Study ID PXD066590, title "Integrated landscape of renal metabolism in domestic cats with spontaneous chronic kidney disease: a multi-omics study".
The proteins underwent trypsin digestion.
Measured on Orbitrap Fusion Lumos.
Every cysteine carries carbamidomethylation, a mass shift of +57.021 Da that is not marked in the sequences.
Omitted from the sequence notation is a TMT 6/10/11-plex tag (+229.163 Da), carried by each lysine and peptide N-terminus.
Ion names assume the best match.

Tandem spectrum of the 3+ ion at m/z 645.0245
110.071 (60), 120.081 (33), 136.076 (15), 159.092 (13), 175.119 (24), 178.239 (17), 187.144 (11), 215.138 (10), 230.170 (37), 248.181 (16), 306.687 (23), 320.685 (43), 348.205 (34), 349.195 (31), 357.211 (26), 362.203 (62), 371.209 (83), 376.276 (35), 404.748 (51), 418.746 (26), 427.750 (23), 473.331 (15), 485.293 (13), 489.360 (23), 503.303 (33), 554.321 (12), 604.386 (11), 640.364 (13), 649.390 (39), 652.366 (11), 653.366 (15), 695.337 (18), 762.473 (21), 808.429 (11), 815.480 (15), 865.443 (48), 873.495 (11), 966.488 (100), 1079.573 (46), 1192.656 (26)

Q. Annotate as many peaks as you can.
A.
  175.12 y1 +R
  695.34 y5
  865.44 y7 +GL
  966.49 y8 +T
  1079.57 y9 +I
  1192.66 y10 +L
  503.30 b3 +TAT
  640.36 b4 +H
  320.69 b4^2
  371.21 b5^2 +T
  427.75 b6^2 +L
  485.29 b3-H2O
  362.20 b5-H2O^2
  418.75 b6-H2O^2
  554.32 b9-H2O^2
  187.14 TL-CO internal
  215.14 TL internal
  110.07 immonium H
  136.08 immonium Y
  230.17 intact tag

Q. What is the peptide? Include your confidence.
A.
#1 TATHTLITGLEEYVR, probability 99%

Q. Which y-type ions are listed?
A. y1, y5, y7, y8, y9 and y10.

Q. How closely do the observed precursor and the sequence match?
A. Theoretical m/z = 645.0246, thus error = -0.1 ppm.

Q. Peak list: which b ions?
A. b3, b4, b5 and b6.